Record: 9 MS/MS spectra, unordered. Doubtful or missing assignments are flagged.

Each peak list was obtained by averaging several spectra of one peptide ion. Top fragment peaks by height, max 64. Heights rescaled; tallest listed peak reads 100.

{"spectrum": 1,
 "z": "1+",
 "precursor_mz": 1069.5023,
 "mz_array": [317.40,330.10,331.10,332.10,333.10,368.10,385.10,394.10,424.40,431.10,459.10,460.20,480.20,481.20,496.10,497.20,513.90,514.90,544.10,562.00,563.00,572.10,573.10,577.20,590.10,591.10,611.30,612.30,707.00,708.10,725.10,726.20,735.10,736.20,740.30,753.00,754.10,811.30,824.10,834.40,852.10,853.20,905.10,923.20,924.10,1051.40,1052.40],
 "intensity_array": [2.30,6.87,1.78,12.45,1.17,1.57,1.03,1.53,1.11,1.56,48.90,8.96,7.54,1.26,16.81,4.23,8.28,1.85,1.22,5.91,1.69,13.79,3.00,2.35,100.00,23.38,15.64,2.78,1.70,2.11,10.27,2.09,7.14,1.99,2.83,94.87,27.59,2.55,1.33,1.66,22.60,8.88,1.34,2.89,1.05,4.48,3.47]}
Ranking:
1. Q[-17.0265]FAEMYVAK (99%)
Elemental formula: C50H72N10O14S | From protein: Elongation factor 2 (Eef2, P05197)
Annotation:
b4	459.10
b4 isotope	460.20
y4	480.20
y4 isotope	481.20
b5-H2O	572.10
b5-H2O isotope	573.10
b5	590.10
b5 isotope	591.10
y5	611.30
y5 isotope	612.30
y6	740.30
y7	811.30
parent-H2O	1051.40

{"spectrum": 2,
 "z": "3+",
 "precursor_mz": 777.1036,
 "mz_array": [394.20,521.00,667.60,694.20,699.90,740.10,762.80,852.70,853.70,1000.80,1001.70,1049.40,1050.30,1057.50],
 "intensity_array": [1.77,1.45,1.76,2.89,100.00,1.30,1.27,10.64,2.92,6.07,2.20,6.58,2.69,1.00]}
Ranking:
1. TMPPAKPQPPARPPPPVLPANR (60%)
Annotation:
y20³⁺	699.90
y16²⁺	852.70
y19²⁺	1000.80
y20²⁺	1049.40

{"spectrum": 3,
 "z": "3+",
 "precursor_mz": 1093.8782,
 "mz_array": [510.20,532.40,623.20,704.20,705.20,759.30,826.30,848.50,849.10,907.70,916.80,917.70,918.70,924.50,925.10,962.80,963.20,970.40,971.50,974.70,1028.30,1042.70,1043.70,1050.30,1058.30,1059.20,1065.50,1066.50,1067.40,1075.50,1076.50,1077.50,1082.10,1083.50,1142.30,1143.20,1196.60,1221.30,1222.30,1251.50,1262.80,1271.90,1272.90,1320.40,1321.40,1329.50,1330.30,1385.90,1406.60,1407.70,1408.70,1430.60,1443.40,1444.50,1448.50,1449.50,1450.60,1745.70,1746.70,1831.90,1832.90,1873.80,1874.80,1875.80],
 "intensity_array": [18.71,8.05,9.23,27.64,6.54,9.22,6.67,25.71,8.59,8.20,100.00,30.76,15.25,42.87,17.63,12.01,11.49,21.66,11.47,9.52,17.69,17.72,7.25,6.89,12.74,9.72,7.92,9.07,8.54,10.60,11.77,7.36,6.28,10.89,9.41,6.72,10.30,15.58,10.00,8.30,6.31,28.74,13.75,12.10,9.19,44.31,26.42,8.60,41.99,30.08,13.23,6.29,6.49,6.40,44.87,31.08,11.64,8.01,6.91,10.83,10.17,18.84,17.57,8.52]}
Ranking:
1. Q[-17.0265]SPVDIDTGTAQHDPSLQPLLIC[+57.0215]YDKVASK (90%)
Elemental formula: C143H227N37O49S | From protein: Carbonic anhydrase 2 (Ca2, P27139)
Annotation:
b5	510.20
y5	532.40
b6	623.20
y16²⁺	916.80
y25³⁺	924.50
y26³⁺	962.80
y8	970.40
y8 isotope	971.50
y18²⁺ or b20²⁺	1042.70
b11-H2O	1050.30
y9-H2O	1065.50
y9-NH3	1066.50
y9	1083.50
y20²⁺	1142.30
y10	1196.60
y22²⁺	1221.30
y23-H2O²⁺	1262.80
y23²⁺	1271.90
y24²⁺	1329.50
y25²⁺	1385.90
y12	1406.60
y12 isotope	1407.70
b14-H2O	1430.60
y26²⁺	1443.40
b14	1448.50
b14 isotope	1449.50
b17	1745.70
b17 isotope	1746.70
y16	1831.90
y16 isotope	1832.90
b18	1873.80
b18 isotope	1874.80

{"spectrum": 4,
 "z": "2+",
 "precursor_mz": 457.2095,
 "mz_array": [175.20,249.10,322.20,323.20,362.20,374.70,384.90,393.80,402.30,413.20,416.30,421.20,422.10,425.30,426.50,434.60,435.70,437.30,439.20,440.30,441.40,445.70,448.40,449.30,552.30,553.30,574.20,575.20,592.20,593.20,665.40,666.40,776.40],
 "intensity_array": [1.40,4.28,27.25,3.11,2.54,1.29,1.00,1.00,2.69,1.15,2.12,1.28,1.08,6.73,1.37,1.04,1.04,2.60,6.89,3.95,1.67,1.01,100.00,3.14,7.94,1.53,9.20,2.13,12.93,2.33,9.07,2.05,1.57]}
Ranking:
1. TM[+15.9949]LETM[+15.9949]R (95%)
Elemental formula: C35H64N10O14S2 | From protein: Selenocysteine insertion sequence-binding protein 2 (Secisbp2, Q9QX72)
Annotation:
y1	175.20
b2	249.10
y2	322.20
b3	362.20
parent-H2O²⁺	448.40
y4	552.30
y4 isotope	553.30
b5-H2O	574.20
b5-H2O isotope	575.20
b5	592.20
b5 isotope	593.20
y5	665.40
y5 isotope	666.40

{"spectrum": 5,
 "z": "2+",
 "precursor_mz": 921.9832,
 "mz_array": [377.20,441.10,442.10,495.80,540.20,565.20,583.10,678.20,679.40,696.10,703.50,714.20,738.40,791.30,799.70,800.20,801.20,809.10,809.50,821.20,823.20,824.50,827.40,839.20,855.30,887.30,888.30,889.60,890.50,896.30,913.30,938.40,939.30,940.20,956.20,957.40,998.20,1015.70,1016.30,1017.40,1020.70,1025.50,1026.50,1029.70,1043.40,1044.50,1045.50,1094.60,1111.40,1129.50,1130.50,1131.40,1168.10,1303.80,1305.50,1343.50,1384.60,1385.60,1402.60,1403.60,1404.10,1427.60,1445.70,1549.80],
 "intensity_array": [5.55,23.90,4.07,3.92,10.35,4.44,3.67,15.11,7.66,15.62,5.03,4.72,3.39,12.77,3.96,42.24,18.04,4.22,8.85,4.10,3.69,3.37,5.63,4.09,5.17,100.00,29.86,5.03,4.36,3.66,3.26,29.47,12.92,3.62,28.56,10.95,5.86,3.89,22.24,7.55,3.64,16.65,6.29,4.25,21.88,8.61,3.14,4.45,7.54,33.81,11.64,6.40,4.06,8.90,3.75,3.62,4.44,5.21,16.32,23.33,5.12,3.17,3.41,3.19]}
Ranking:
1. TVVVTTILESPYVM[+15.9949]M[+15.9949]K (99%)
Elemental formula: C82H139N17O26S2 | From protein: Glutamate receptor 2 (Gria2, P19491)
Annotation:
y3	441.10
y3 isotope	442.10
y4	540.20
y9²⁺	565.20
b6-H2O	583.10
b7-H2O	696.10
y6	800.20
y6 isotope	801.20
b8-H2O	809.50
b8	827.40
y7	887.30
y7 isotope	888.30
b9-H2O	938.40
b9-H2O isotope	939.30
y8-H2O	998.20
y8	1016.30
y8 isotope	1017.40
b10-H2O	1025.50
b10-H2O isotope	1026.50
b10	1043.40
b10 isotope	1044.50
y9-H2O	1111.40
y9	1129.50
y9 isotope	1130.50
b12	1303.80
y11	1343.50
b13-H2O	1384.60
b13	1402.60
y12-NH3	1427.60
b14	1549.80

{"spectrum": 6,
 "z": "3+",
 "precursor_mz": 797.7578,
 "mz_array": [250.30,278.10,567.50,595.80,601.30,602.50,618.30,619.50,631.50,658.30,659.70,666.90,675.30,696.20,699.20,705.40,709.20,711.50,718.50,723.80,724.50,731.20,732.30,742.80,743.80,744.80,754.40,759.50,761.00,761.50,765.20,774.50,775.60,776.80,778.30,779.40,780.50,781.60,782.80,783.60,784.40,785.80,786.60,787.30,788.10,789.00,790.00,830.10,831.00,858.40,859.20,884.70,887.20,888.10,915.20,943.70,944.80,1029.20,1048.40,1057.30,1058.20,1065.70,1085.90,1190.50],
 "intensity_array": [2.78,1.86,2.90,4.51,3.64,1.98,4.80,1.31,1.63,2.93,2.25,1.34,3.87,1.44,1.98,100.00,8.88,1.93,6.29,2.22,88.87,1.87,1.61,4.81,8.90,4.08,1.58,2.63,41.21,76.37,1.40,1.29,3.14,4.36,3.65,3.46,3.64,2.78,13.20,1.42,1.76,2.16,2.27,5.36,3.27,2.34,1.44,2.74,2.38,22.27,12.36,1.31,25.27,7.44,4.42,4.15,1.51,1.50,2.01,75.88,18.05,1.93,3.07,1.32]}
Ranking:
1. Q[-17.0265]MKPPAPAAISDSVAAPASLLSTGK (90%)
Elemental formula: C105H175N27O34S
Annotation:
b12²⁺	595.80
y7	705.40
b15²⁺	724.50
y24³⁺	761.00
b8-NH3	787.30
y18²⁺	830.10
b9-NH3	858.40
b19²⁺	887.20

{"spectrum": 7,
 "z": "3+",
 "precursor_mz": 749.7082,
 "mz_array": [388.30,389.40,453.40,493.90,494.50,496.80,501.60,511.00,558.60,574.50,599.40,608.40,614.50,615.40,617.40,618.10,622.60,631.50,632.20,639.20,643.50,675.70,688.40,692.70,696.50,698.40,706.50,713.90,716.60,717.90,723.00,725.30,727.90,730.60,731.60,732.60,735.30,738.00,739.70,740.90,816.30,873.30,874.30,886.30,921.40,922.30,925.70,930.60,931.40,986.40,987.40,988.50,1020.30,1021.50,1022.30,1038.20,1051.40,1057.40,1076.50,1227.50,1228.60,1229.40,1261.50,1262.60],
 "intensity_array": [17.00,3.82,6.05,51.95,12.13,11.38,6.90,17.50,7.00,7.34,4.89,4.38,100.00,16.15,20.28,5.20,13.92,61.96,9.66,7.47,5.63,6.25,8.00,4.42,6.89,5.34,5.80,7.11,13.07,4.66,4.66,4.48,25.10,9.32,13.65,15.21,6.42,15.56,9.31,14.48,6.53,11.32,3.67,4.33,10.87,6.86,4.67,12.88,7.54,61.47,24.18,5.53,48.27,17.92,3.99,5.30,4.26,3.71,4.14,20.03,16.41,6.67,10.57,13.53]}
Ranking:
1. Q[-17.0265]FEM[+15.9949]EELILELAAQVLEDK (45%)
Annotation:
y9²⁺	493.90
y11²⁺	614.50
b10²⁺	631.50
y13²⁺	727.90
y8	873.30
y8 isotope	874.30
y16-H2O²⁺	921.40
y16²⁺	930.60
y9	986.40
y9 isotope	987.40
b10	1261.50

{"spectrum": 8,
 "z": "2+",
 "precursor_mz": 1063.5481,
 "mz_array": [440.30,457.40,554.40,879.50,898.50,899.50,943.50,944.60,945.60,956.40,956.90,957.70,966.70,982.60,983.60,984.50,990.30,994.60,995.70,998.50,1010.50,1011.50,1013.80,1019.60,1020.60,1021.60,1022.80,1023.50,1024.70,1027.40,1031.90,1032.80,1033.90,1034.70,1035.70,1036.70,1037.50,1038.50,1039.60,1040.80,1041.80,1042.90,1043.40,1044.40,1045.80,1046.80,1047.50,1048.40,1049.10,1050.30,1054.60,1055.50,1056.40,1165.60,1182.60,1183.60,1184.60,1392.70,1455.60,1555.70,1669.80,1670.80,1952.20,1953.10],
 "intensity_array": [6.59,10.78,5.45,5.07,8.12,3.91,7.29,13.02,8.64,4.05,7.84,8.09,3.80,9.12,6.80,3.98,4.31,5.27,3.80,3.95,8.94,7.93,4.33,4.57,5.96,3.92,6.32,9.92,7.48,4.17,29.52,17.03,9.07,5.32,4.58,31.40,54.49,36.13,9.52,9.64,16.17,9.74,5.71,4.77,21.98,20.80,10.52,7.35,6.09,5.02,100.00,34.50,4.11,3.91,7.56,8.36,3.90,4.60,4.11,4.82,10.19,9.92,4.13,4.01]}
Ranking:
1. RGHIFVQTDQPIYNPGQR (90%)
Elemental formula: C94H144N30O27 | From protein: Complement C4 (C4, P08649)
Annotation:
y4-NH3	440.30
y4	457.40
y5-NH3	554.40
y8	944.60
y8 isotope	945.60
b9-H2O	1036.70
b9-NH3	1037.50
b9-NH3 isotope	1038.50
b10-NH3	1165.60
b10	1182.60
b12	1392.70
b13	1555.70
b14	1669.80
b14 isotope	1670.80

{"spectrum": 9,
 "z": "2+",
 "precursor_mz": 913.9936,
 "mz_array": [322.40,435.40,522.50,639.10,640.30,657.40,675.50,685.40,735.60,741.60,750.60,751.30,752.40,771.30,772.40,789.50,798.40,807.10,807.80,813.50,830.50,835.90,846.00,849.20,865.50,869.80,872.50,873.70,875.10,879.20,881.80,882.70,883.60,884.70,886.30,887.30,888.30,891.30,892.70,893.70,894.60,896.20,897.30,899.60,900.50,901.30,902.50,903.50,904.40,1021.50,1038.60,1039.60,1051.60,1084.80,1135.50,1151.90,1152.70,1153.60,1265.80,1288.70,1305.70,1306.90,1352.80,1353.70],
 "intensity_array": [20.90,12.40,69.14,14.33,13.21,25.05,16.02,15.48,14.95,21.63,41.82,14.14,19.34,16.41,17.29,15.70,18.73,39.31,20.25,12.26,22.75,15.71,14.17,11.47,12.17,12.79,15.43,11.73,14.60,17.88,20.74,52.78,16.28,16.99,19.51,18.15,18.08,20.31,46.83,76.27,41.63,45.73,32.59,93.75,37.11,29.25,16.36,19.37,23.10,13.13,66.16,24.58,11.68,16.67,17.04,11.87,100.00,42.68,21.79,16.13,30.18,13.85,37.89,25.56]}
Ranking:
1. TIIFSINQPQYSIFR (99%)
Elemental formula: C86H131N21O23
Annotation:
y2	322.40
y3	435.40
y4	522.50
b6	675.50
y5	685.40
y12²⁺	750.60
b7	789.50
y13²⁺	807.10
y6	813.50
b8-H2O	899.60
b8-H2O isotope	900.50
y8	1038.60
y8 isotope	1039.60
y9	1152.70
y9 isotope	1153.60
y10	1265.80
b11-NH3	1288.70
b11	1305.70
y11	1352.80
y11 isotope	1353.70

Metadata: The biological source of the sample is Rattus norvegicus. Fragmentation mode: CID. The fragment scans are low resolution (about ±0.5 m/z).